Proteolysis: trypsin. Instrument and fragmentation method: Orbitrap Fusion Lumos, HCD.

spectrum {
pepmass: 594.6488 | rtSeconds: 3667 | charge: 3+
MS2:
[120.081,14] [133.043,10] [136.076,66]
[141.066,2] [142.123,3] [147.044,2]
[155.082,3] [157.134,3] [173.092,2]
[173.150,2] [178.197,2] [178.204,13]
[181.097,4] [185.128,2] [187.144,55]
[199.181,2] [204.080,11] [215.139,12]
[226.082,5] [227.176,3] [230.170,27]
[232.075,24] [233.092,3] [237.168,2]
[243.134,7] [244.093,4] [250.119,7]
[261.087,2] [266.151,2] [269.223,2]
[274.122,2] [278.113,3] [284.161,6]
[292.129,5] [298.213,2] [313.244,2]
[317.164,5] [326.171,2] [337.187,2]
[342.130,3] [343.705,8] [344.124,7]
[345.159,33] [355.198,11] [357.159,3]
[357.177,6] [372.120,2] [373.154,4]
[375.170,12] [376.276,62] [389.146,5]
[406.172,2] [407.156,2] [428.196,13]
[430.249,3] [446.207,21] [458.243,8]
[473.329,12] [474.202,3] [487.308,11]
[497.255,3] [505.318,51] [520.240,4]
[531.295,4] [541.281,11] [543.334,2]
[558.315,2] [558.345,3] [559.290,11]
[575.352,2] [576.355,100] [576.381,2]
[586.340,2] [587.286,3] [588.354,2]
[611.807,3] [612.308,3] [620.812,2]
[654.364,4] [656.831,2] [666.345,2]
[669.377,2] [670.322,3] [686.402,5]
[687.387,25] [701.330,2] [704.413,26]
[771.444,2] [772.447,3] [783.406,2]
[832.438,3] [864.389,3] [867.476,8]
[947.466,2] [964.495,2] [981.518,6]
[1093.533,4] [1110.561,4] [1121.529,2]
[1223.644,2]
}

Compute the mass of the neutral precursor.
That works out to 1780.925 Da: (m/z − 1.00728) × 3.

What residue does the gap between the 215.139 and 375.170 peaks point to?
A difference of 160.031 is observed; it matches cysteine (C) with carbamidomethylation, residue mass 160.031.

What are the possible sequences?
{"TIC(+57.02)AILENYQAEK(+229.16)": 0.99}

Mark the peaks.
- y3, 576.355
- immonium Y, 136.076
- y1, 376.276
- a2, 187.144
- y2, 505.318
- internal-IC(+57.02)A, 345.159
- intact tag, 230.170
- y4, 704.413
- y4-NH3, 687.387
- internal-C(+57.02)A, 232.075
- b4, 446.207
- b4-H2O, 428.196
- b2, 215.139
- b3, 375.170
- b5-H2O, 541.281
- b5, 559.290
- y2-H2O, 487.308
- internal-C(+57.02)A-CO, 204.080
- immonium C(cam), 133.043
- y4-H2O++, 343.705
- internal-IC(+57.02)AI, 458.243
- y5, 867.476
- internal-LE, 243.134
- internal-NY-CO, 250.119
- internal-LEN, 357.177
- y6, 981.518
- y4-H2O, 686.402
- internal-EN-H2O, 226.082
- internal-ENY-H2O, 389.146
- internal-YQ, 292.129
- internal-EN, 244.093
- b6-H2O, 654.364
- a5, 531.295
- y7, 1110.561
- y7-NH3, 1093.533
- internal-LENY, 520.240
- y12-NH3++, 832.438
- b3-H2O, 357.159
- internal-IL, 227.176
- internal-NY, 278.113
- y3-H2O, 558.345
- internal-AI-CO, 157.134
- internal-AI, 185.128
- internal-IC(+57.02), 274.122
- y8, 1223.644
- internal-IL-CO, 199.181
- y6-NH3, 964.495
- internal-ENY, 407.156
- b7-H2O, 783.406
- internal-NYQ, 406.172
- internal-AIL, 298.213